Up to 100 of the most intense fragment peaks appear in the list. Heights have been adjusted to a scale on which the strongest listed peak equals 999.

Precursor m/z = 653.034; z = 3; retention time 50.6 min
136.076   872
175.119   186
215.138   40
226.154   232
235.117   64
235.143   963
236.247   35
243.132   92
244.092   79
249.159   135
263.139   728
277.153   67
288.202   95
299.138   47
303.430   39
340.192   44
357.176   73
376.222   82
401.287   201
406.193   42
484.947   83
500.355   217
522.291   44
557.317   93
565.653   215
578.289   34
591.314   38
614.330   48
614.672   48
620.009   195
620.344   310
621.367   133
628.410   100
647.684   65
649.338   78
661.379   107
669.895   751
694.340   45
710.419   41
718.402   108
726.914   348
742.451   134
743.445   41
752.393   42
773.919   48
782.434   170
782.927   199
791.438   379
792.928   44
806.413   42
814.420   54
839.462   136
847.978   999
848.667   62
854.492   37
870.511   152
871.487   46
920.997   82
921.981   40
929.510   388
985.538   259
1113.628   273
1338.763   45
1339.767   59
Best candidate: VYLENPKKDQNQVILR [99%]
Modified residues: none | Explained intensity: 89% | Bond coverage: 15 of 15 | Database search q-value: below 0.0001 | Taxon: Bacillus atrophaeus | Neutral mass: 1956.080 Da | Stretches of unproven order: none
Explained peaks:
y14++ 847.98
a2+ 235.14
immonium Y 136.08
y11++ 669.90
b2+ 263.14
y15++ 929.51
y13++ 791.44
y12++ 726.91
y15+++ isotope 620.34
y9+ 1113.63
y8+ 985.54
internal-PK 226.15
y4+ 500.36
y14+++ 565.65
y3+ 401.29
y13-NH3++ 782.93
y15+++ 620.01
y1+ 175.12
y13-H2O++ 782.43
y7+ 870.51
y14-NH3++ 839.46
internal-YL-CO 249.16
y6+ 742.45
y10++ 621.37
y12-NH3++ 718.40
y11-NH3++ 661.38
y5+ 628.41
y2+ 288.20
y9++ 557.32
internal-LE 243.13
b3+ 376.22
y15-NH3++ 921.00
internal-EN 244.09
internal-LEN 357.18
internal-YL 277.15
y11+ isotope 1339.77
y11+ 1338.76
internal-YLE 406.19
internal-LE-CO 215.14

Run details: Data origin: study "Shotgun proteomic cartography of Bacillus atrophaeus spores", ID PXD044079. Sample from Bacillus atrophaeus ATCC 9372. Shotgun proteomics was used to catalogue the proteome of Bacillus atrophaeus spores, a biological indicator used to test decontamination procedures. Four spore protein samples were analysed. Experimental condition: strain: ATCC 9372; material: spores; extract: SDS-PAGE single band, trypsin digest. The proteins underwent trypsin digestion. The measurements were made on Q Exactive HF.